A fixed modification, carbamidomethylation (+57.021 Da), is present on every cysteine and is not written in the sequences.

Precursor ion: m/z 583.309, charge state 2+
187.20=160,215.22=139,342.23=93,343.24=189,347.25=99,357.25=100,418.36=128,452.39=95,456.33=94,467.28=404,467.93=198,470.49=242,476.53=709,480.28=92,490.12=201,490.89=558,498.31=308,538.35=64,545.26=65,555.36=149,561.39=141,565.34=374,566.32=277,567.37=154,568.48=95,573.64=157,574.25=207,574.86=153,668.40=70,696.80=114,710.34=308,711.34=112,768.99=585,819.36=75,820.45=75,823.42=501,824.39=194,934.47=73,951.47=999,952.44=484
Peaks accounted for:
347.25  y(3) +EAK
418.36  y(4) +A
710.34  y(6) +EY
823.42  y(7) +L
951.47  y(8) +Q
476.53  y(8)++
215.22  b(2) +TI
343.24  b(3) +Q
456.33  b(4) +L
819.36  b(7) +EYA
934.47  y(8)-NH3
187.20  a(2)
574.25  p-H2O++
711.34  y(6) M+1
824.39  y(7) M+1
952.44  y(8) M+1
Candidate: TIQLEYAEAK
Match confidence: 99%
Modified residues: none
Formula: C52H84N12O18
Calculated monoisotopic mass: 1164.6027 Da
Source protein: Uncharacterized protein (CHLRE_06g275650v5, A8HVA6)
Protein positions: 254-263
Taxon: Chlamydomonas reinhardtii
Residues the ladder does not order: T1-I2, E5-Y6, E8-K10

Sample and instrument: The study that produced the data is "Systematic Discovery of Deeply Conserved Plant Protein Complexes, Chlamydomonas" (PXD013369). Species sampled: Chlamydomonas reinhardtii. Sample details: run type: fraction series; material: whole cells; fraction: 50. The protease here was trypsin. Tandem mass spectra were obtained by CID. Low-resolution MS/MS; allow 0.5 m/z on fragment masses.